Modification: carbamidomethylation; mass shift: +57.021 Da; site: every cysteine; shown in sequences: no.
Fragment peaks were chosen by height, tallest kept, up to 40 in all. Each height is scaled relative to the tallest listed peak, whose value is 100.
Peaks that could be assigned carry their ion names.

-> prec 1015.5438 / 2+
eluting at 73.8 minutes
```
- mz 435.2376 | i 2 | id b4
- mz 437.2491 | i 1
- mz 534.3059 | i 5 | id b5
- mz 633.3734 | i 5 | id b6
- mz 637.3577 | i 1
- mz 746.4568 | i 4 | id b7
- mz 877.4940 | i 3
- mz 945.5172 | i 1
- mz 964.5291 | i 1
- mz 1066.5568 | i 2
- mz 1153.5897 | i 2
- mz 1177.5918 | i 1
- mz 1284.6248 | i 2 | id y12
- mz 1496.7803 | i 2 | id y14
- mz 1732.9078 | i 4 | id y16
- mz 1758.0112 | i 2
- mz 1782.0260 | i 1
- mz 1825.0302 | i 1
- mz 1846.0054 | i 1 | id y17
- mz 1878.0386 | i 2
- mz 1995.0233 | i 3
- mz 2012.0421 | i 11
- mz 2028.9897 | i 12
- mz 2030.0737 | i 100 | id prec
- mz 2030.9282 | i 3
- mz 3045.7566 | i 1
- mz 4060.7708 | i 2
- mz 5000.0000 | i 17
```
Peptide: SPLHVVIM(ox)SGGGIDLSYIR
Match confidence: 0.90
Mods: oxidation on M8
Precursor mass error: +3.2 ppm
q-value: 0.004

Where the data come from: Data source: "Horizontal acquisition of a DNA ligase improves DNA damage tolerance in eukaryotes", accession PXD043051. The origin of the sample is Adineta vaga. Recorded for this sample: material: whole animal soluble protein extract. Proteins were cut into peptides with trypsin. Acquisition was done on timsTOF Pro.